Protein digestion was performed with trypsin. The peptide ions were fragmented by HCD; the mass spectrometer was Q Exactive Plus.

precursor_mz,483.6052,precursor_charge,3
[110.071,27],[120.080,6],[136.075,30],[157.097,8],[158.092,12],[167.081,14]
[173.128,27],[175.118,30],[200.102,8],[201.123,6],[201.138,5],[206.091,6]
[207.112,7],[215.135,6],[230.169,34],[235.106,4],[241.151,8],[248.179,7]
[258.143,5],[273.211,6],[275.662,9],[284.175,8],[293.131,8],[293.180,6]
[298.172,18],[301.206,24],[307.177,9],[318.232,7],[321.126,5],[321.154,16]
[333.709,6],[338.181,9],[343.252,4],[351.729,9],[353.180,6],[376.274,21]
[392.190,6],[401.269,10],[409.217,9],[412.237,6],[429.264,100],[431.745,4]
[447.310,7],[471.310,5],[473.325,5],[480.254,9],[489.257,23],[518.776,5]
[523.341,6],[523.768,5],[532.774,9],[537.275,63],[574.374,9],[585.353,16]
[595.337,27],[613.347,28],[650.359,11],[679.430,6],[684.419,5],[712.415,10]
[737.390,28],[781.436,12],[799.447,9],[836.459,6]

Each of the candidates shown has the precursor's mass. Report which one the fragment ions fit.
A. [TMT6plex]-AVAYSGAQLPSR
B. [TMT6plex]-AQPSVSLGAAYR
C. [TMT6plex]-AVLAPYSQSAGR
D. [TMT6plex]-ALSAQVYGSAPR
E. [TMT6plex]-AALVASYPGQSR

Candidate B.

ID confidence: 99%
Annotated peaks: 136.08 = imm. Y, 158.09 = y1-NH3, 173.13 = int. SL-CO, 175.12 = y1, 200.10 = int. GAA, 201.12 = int. SL, 207.11 = int. AY-CO, 230.17 = tag ion, 235.11 = int. AY, 258.14 = int. SLG, 273.21 = a1, 301.21 = b1, 321.15 = y2-NH3, 338.18 = y2, 392.19 = y3-NH3, 401.27 = a2, 409.22 = y3, 412.24 = b2-NH3, 429.26 = b2, 480.25 = y4, 537.28 = y5, 585.35 = a4, 595.34 = b4-H2O, 613.35 = b4, 650.36 = y6, 684.42 = a5, 712.42 = b5, 737.39 = y7, 781.44 = b6-H2O, 799.45 = b6, 836.46 = y8